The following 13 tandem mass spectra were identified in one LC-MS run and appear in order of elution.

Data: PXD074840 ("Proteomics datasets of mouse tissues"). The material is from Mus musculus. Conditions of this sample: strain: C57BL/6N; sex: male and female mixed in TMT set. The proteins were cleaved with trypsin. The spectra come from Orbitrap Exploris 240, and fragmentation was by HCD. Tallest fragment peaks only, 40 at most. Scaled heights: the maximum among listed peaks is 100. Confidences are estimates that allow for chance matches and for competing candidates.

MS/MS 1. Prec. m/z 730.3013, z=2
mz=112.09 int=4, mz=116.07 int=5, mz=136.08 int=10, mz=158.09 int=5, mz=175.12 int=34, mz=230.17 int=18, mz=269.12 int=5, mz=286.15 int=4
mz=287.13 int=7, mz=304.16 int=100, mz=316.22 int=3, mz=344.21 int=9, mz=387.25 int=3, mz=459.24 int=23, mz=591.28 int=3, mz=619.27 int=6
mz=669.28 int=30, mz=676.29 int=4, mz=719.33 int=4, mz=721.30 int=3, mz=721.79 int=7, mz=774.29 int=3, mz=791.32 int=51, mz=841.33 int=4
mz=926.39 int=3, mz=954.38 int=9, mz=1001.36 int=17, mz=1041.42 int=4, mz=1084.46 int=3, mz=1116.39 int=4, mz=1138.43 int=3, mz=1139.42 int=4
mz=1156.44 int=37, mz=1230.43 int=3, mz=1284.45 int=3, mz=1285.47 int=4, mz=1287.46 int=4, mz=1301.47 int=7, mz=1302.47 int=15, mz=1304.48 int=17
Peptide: (+229.16)-NDC(+57.02)GDYSDER
P(correct): 99%
Formula: C54[13C]4H87N16[15N]O25S | Residues the ladder does not order: none
Matched peaks: y1 = 175.12; y2 = 304.16; y5 = 669.28; y7 = 841.33; y8 = 1001.36; y9 = 1116.39; b1 = 344.21; b2 = 459.24; b3 = 619.27; b4 = 676.29; b5 = 791.32; b6 = 954.38; b7 = 1041.42; b8 = 1156.44; y1-NH3 = 158.09; y2-H2O = 286.15; y2-NH3 = 287.13; b5-NH3 = 774.29; b8-H2O = 1138.43; b8-NH3 = 1139.42; a1 = 316.22; a3 = 591.28; a6 = 926.39; parent-H2O++ = 721.30; parent-NH3++ = 721.79; R-NH3 immonium = 112.09; Y immonium = 136.08; intact tag = 230.17

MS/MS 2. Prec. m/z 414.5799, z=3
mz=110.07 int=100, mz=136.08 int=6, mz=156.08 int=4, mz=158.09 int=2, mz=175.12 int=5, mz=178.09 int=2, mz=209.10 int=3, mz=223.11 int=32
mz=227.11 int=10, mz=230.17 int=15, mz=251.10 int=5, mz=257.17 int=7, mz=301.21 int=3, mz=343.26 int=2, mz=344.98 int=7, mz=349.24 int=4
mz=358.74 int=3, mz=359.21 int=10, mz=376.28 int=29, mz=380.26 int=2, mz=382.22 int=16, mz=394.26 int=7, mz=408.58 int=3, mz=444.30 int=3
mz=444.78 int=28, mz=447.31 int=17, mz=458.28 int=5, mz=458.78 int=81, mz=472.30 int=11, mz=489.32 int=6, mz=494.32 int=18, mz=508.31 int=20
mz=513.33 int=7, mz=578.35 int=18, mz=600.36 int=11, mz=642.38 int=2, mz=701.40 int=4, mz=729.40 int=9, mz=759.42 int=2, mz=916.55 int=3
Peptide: (+229.16)-K(+229.16)EAEVHA
P(correct): 85%
Next best: none of these, probability 15%
Formula: C49[13C]8H94N12[15N]2O16 | Residues the ladder does not order: K1-E2, H6-A7
Matched peaks: y2 = 227.11; b2++ = 358.74; b3++ = 394.26; b4 = 916.55; b4++ = 458.78; b5++ = 508.31; y2-H2O = 209.10; parent-H2O+++ = 408.58; H immonium = 110.07; intact tag = 230.17

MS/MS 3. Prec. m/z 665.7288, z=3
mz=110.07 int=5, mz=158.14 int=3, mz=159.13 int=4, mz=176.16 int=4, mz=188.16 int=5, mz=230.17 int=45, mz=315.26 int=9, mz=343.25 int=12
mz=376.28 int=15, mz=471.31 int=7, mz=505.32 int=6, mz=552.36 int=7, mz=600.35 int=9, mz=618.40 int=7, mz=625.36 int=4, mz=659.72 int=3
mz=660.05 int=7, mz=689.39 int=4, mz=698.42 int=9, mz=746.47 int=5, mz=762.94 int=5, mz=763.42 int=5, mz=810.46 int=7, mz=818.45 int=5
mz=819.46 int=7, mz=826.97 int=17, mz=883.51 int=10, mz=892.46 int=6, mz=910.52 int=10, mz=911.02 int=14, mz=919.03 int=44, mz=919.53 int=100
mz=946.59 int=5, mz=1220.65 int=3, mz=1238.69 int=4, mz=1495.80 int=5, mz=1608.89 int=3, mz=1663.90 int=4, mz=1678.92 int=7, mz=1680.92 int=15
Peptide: (+229.16)-IQEYEK(+229.16)QLEK(+229.16)
P(correct): 99%
Formula: C82[13C]12H154N17[15N]3O26 | Residues the ladder does not order: none
Matched peaks: y1 = 376.28; y2 = 505.32; y3 = 618.40; y4 = 746.47; y5++ = 552.36; y7++ = 698.42; y8++ = 762.94; y9++ = 826.97; b1 = 343.25; b2 = 471.31; b3 = 600.35; b4 = 763.42; b5 = 892.46; b6++ = 625.36; b7++ = 689.39; b9++ = 810.46; y9-NH3++ = 818.45; a1 = 315.26; parent-H2O+++ = 659.72; parent-NH3+++ = 660.05; intact tag = 230.17

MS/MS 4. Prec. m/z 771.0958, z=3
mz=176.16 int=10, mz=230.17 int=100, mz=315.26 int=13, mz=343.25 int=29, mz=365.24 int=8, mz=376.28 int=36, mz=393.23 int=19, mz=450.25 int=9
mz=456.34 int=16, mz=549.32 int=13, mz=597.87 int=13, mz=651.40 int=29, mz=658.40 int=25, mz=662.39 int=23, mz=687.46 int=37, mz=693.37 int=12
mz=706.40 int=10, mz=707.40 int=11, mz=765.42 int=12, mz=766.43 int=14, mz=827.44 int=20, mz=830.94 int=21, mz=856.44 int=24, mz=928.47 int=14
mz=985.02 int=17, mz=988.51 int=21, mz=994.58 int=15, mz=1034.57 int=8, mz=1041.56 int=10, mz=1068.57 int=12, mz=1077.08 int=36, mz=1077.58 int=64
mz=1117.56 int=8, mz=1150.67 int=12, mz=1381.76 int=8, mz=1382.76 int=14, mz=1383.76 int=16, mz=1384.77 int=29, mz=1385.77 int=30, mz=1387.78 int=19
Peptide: (+229.16)-LLSDNTDEAK(+229.16)DFQK(+229.16)
P(correct): 99%
Formula: C93[13C]12H170N21[15N]3O33 | Residues the ladder does not order: S3-D4, N5-D7, A9-K10, F12-Q13
Matched peaks: y1 = 376.28; y3 = 651.40; y4 = 766.43; y6++ = 597.87; y7++ = 662.39; y10++ = 827.44; y12++ = 928.47; y13++ = 985.02; b1 = 343.25; b2 = 456.34; b4 = 658.40; b7 = 988.51; b8 = 1117.56; b11++ = 830.94; a1 = 315.26; parent-NH3+++ = 765.42; intact tag = 230.17
Probably co-isolated: (+229.16)-YGVSGYPTLK(+229.16), 2+, precursor 771.95. Ions: b2 = 450.25; b3 = 549.32; y4 = 687.46; b5 = 693.37; b6 = 856.44; y7 = 994.58; y9 = 1150.67

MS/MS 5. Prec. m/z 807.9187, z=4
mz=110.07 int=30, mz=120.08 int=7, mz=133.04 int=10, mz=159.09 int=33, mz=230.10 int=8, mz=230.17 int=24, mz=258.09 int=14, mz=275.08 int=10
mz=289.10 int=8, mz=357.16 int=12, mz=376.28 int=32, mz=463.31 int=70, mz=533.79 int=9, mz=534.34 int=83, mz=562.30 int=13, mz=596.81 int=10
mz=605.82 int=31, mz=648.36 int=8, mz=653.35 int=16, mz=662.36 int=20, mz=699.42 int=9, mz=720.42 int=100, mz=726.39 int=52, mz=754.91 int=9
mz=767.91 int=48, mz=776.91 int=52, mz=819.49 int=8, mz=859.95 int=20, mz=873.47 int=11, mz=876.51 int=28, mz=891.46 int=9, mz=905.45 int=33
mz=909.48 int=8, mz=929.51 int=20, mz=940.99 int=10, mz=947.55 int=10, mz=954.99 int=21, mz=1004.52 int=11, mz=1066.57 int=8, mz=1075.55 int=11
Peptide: (+229.16)-VAAVETEHGSIQTPC(+57.02)VVNC(+57.02)AGVWASK(+229.16)
P(correct): 99%
Formula: C134[13C]8H228N36[15N]2O43S2 | Residues the ladder does not order: V1-E5, T6-E7, P14-C15, N18-C19
Matched peaks: y1 = 376.28; y2 = 463.31; y3 = 534.34; y4 = 720.42; y5 = 819.49; y6 = 876.51; y7 = 947.55; b5 = 699.42; b7 = 929.51; b8 = 1066.57; b8++ = 533.79; b9++ = 562.30; b10++ = 605.82; b11++ = 662.36; b12++ = 726.39; b13++ = 776.91; b15++ = 905.45; b16++ = 954.99; b17++ = 1004.52; b10-H2O++ = 596.81; b11-H2O++ = 653.35; b13-H2O++ = 767.91; internal PC(+57.02)-CO = 230.10; internal PC(+57.02) = 258.09; internal NC(+57.02) = 275.08; internal C(+57.02)AG = 289.10; internal PC(+57.02)V = 357.16; H immonium = 110.07; C(cam) immonium = 133.04; W immonium = 159.09; intact tag = 230.17

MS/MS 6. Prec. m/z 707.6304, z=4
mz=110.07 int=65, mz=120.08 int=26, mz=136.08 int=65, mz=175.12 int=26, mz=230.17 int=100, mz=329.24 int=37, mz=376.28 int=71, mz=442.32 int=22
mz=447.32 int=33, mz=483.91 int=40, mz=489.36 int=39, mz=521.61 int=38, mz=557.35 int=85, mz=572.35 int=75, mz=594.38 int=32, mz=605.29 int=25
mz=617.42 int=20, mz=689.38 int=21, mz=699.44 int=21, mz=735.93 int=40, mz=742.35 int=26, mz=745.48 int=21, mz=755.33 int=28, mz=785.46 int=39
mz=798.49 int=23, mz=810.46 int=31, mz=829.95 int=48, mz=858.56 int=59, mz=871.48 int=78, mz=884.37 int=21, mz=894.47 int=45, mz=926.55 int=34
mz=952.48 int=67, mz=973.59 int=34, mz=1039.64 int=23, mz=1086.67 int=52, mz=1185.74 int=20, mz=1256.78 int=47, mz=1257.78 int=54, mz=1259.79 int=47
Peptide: (+229.16)-C(+57.02)SYDEHAK(+229.16)LVQEVTDFAK(+229.16)
P(correct): 90%
Formula: C117[13C]12H202N27[15N]3O38S | Residues the ladder does not order: C1-D4, H6-K8, V10-V13, T14-D15
Matched peaks: y1 = 376.28; y2 = 447.32; y3 = 594.38; y5 = 810.46; b4 = 755.33; b5 = 884.37; b8+++ = 483.91; b9+++ = 521.61; H immonium = 110.07; F immonium = 120.08; Y immonium = 136.08; intact tag = 230.17
Probably co-isolated: (+229.16)-VLDLQQIK(+229.16), 2+, precursor 707.96. Ions: b2 = 442.32; y2 = 489.36; b3 = 557.35; y3 = 617.42; y4 = 745.48; b5 = 798.49; y5 = 858.56; b6 = 926.55; y6 = 973.59; b7 = 1039.64; y7 = 1086.67

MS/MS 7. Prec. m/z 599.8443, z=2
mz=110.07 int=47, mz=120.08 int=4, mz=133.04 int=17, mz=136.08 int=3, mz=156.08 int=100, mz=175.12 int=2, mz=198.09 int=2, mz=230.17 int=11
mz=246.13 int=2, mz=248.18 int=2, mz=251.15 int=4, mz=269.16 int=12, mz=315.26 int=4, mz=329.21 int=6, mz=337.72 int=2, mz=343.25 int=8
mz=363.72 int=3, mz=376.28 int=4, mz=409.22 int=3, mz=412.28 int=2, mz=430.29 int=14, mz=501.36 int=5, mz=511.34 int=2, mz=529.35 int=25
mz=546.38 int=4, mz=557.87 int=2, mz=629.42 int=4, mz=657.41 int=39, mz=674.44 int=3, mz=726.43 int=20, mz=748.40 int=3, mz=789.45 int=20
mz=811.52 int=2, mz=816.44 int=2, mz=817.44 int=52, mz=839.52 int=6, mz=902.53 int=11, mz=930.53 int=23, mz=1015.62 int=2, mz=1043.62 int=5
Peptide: (+229.16)-LSVQC(+57.02)LLH
P(correct): 99%
Formula: C50[13C]4H92N13[15N]O14S | Residues the ladder does not order: none
Matched peaks: y1 = 156.08; y2 = 269.16; b1 = 343.25; b2 = 430.29; b3 = 529.35; b4 = 657.41; b5 = 817.44; b6 = 930.53; b7 = 1043.62; y2-H2O = 251.15; b2-H2O = 412.28; b3-H2O = 511.34; a1 = 315.26; a3 = 501.36; a4 = 629.42; a5 = 789.45; a6 = 902.53; a7 = 1015.62; H immonium = 110.07; C(cam) immonium = 133.04; intact tag = 230.17

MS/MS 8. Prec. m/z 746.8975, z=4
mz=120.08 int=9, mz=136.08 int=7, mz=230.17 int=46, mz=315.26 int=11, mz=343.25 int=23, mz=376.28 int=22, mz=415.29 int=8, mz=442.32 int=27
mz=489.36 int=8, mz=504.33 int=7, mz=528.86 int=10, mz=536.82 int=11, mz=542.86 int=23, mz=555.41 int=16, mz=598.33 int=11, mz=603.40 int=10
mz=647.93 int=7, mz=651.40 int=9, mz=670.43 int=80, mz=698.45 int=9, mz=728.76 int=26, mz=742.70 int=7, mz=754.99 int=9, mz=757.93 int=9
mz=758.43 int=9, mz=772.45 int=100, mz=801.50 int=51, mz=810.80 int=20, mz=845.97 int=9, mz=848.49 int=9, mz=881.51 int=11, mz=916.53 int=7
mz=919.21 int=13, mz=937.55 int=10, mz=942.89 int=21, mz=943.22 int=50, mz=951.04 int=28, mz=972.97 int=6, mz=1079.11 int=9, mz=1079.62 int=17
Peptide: (+229.16)-SC(+57.02)VDFK(+229.16)PYEGESSYIIFQK(+229.16)
P(correct): 90%
Formula: C129[13C]12H213N26[15N]3O39S | Residues the ladder does not order: S1-K6, P7-S13, Y14-I16
Matched peaks: y1 = 376.28; y2 = 504.33; y3 = 651.40; b6++ = 598.33; b13++ = 972.97; F immonium = 120.08; Y immonium = 136.08; intact tag = 230.17
Probably co-isolated: (+229.16)-LVINGK(+229.16)PITIFQERDPTNIK(+229.16), 4+, precursor 746.70. Ions: b2 = 442.32; y2 = 489.36; b3 = 555.41; y3 = 603.40; y5 = 801.50; y6 = 916.53

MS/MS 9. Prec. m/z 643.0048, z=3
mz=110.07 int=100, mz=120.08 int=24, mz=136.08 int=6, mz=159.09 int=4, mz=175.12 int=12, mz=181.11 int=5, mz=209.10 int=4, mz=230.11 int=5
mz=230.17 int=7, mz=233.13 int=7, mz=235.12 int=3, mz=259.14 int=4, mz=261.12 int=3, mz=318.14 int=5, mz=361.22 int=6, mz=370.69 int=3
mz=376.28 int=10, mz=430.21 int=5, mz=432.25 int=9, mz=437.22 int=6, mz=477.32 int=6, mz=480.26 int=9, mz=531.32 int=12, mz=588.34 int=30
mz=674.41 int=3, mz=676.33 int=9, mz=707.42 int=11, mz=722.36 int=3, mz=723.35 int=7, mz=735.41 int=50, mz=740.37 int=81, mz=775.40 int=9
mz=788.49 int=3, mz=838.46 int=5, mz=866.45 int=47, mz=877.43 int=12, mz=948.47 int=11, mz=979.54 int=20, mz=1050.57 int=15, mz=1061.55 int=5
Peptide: (+229.16)-MAVGFMLAHPYGFTR
P(correct): 99%
Formula: C87[13C]4H136N21[15N]O20S2 | Residues the ladder does not order: P10-Y11, G12-T14
Matched peaks: y1 = 175.12; y4 = 480.26; y6 = 740.37; y6++ = 370.69; y7 = 877.43; y8 = 948.47; y9 = 1061.55; b1 = 361.22; b2 = 432.25; b3 = 531.32; b4 = 588.34; b5 = 735.41; b6 = 866.45; b7 = 979.54; b8 = 1050.57; y2-NH3 = 259.14; y6-H2O = 722.36; y6-NH3 = 723.35; y7-H2O++ = 430.21; a5 = 707.42; a6 = 838.46; internal AH-CO = 181.11; internal AH = 209.10; internal PY-CO = 233.13; internal HP = 235.12; internal PY = 261.12; internal PYG = 318.14; H immonium = 110.07; F immonium = 120.08; Y immonium = 136.08; intact tag = 230.17

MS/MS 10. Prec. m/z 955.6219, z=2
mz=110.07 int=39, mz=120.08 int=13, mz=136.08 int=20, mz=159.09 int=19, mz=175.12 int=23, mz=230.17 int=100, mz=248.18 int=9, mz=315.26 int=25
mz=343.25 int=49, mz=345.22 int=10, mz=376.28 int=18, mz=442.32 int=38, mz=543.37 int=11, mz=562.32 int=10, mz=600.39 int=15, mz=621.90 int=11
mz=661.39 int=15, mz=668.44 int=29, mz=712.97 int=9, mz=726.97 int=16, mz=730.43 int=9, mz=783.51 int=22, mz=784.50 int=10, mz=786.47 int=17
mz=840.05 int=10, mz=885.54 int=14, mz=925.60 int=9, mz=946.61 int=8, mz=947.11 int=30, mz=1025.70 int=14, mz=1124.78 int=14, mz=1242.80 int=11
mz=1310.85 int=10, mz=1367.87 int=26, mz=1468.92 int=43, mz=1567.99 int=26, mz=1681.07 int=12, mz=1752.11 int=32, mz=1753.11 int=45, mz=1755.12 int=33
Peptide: (+229.16)-LVTGWVK(+229.16)PIIIGR
P(correct): 99%
Formula: C86[13C]8H158N20[15N]2O19 | Residues the ladder does not order: P8-I9
Matched peaks: y1 = 175.12; y3 = 345.22; y6 = 668.44; y7 = 1025.70; y8 = 1124.78; y9 = 1310.85; y10 = 1367.87; y11 = 1468.92; y12 = 1567.99; y12++ = 784.50; b1 = 343.25; b2 = 442.32; b3 = 543.37; b4 = 600.39; b5 = 786.47; b6 = 885.54; b7 = 1242.80; b7++ = 621.90; b9++ = 726.97; b10++ = 783.51; b11++ = 840.05; a1 = 315.26; parent-H2O++ = 946.61; parent-NH3++ = 947.11; W immonium = 159.09; intact tag = 230.17

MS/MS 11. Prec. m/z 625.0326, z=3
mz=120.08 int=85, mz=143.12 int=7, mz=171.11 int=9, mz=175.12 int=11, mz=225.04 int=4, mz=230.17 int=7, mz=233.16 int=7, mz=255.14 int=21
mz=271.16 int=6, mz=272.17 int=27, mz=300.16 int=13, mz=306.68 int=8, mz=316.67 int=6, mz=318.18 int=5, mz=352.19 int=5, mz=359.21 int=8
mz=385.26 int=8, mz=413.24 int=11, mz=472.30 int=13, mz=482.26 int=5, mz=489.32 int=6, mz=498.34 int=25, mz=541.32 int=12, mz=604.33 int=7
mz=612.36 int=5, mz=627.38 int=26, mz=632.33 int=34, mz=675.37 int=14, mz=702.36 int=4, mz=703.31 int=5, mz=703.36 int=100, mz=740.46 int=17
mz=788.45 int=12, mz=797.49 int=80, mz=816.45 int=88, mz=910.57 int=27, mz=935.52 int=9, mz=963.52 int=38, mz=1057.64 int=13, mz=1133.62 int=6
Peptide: (+229.16)-ELC(+57.02)ALFIGLELIPR
P(correct): 99%
Formula: C84[13C]4H146N19[15N]O22S | Residues the ladder does not order: none
Matched peaks: y1 = 175.12; y2 = 272.17; y3 = 385.26; y4 = 498.34; y5 = 627.38; y6 = 740.46; y7 = 797.49; y8 = 910.57; y9 = 1057.64; b1 = 359.21; b2 = 472.30; b3 = 632.33; b4 = 703.36; b5 = 816.45; b6 = 963.52; b8 = 1133.62; y2-NH3 = 255.14; a3 = 604.33; a4 = 675.37; a5 = 788.45; a6 = 935.52; internal IG-CO = 143.12; internal IG = 171.11; internal GLE = 300.16; internal FIG = 318.18; internal IGLE = 413.24; F immonium = 120.08; intact tag = 230.17

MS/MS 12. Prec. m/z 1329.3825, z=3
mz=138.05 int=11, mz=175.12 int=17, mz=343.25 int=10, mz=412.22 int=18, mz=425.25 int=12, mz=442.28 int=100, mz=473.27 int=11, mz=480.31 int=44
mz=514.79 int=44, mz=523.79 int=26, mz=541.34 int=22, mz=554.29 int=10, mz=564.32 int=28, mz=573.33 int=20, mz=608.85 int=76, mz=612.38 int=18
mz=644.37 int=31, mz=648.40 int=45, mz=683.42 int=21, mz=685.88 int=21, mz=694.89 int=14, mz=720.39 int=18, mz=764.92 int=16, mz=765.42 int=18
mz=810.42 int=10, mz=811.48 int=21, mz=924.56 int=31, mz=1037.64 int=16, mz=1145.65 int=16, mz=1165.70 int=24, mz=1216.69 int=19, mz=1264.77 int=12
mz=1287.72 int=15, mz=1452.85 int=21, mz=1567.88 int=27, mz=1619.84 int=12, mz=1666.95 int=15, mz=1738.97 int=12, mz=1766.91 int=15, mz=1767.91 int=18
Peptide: (+229.16)-LHPAPEATVAATC(+57.02)AFPSVQAAVDSTVQILQAAVPVAR
P(correct): 99%
Formula: C174[13C]4H290N47[15N]O53S | Residues the ladder does not order: P3-A4, P5-A7, C13-A14, P16-A21, S24-T25, P34-A36
Matched peaks: y1 = 175.12; y4 = 442.28; y5 = 541.34; y6 = 612.38; y7 = 683.42; y8 = 811.48; y9 = 924.56; y10 = 1037.64; y11 = 1165.70; y12 = 1264.77; y14 = 1452.85; y15 = 1567.88; y16 = 1666.95; b1 = 343.25; b2 = 480.31; b4 = 648.40; b7++ = 473.27; b8++ = 523.79; b9 = 1145.65; b9++ = 573.33; b10 = 1216.69; b10++ = 608.85; b11 = 1287.72; b11++ = 644.37; b12++ = 694.89; b14 = 1619.84; b14++ = 810.42; b15 = 1766.91; y4-NH3 = 425.25; b8-H2O++ = 514.79; b9-H2O++ = 564.32; b12-H2O++ = 685.88; internal PSVQ = 412.22; internal PSVQAA = 554.29; b15 isotope = 1767.91

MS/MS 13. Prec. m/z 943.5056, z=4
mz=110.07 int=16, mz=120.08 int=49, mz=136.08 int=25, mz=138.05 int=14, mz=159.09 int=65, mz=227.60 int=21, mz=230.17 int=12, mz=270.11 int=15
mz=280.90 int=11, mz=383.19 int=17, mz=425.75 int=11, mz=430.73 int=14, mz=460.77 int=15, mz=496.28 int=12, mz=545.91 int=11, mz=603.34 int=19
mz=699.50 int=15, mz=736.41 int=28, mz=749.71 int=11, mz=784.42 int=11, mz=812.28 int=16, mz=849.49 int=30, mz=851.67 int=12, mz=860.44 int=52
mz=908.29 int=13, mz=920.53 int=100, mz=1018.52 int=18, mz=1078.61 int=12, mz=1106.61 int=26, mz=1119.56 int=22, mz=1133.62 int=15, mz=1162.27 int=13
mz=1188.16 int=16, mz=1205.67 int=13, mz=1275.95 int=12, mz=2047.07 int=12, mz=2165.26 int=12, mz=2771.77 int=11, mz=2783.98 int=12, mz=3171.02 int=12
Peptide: (+229.16)-TEYLIAWVSQFVTLYPGDLLLTGTPPGVGMFR
P(correct): 90%
Formula: C176[13C]4H273N38[15N]O47S | Residues the ladder does not order: T1-L4, S9-L21, G23-T24, P25-R32
Matched peaks: y8 = 860.44; y8++ = 430.73; y10 = 1018.52; y11 = 1119.56; b4 = 736.41; b5 = 849.49; b6 = 920.53; b7 = 1106.61; b8 = 1205.67; a7 = 1078.61; internal PGD = 270.11; internal PGDL = 383.19; internal PGDLL = 496.28; F immonium = 120.08; Y immonium = 136.08; W immonium = 159.09; intact tag = 230.17